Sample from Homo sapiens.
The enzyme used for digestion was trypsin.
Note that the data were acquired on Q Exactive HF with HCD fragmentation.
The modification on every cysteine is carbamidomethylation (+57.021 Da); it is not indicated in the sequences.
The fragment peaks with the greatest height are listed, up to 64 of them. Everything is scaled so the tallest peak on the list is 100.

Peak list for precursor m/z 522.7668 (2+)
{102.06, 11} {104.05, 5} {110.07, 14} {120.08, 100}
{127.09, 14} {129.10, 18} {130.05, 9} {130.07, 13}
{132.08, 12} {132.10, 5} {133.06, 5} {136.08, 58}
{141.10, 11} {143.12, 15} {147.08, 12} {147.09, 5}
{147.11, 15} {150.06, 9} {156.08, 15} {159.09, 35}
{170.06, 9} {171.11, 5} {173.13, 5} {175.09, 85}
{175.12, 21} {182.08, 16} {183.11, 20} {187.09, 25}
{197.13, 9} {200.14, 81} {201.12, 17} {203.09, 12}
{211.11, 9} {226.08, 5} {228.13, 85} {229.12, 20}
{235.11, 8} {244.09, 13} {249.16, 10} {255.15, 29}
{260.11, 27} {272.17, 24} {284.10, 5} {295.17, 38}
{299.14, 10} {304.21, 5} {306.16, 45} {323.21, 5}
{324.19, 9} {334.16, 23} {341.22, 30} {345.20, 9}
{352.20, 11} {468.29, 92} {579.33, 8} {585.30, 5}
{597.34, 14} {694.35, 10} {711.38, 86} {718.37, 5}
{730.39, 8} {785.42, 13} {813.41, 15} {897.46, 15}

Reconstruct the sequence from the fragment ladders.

The precursor ion (m/z 522.7668, charge 2+) has a neutral mass of 1043.519 Da.

The y series goes from the C-terminus, and its starting value is water plus a proton (19.018):
y1 175.12: +156.10 = R
y2 272.17: +97.05 = P
y4 468.29: +196.12 = a gap that may be P + V (this step gives no order)
y5 597.34: +129.05 = E
y6 711.38: +114.04 = N
y7 897.46: +186.08 = W
Gap between the last y ion and the whole peptide (MH+): 147.07 = F

Reading, N- to C-terminus: FWNE<196.12>PR (unresolved stretches are given as masses).

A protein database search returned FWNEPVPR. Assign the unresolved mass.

Gap 196.12 -> PV (196.121)
Its calculated mass is 1043.519 Da, and the precursor gives 1043.519.

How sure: confident
Peak labels:
120.08,imm. F
468.29,y4
711.38,y6
306.16,a2
159.09,imm. W
255.15,y2-NH3
272.17,y2
334.16,b2
175.12,y1
897.46,y7
597.34,y5
102.06,imm. E
694.35,y6-NH3
579.33,y5-H2O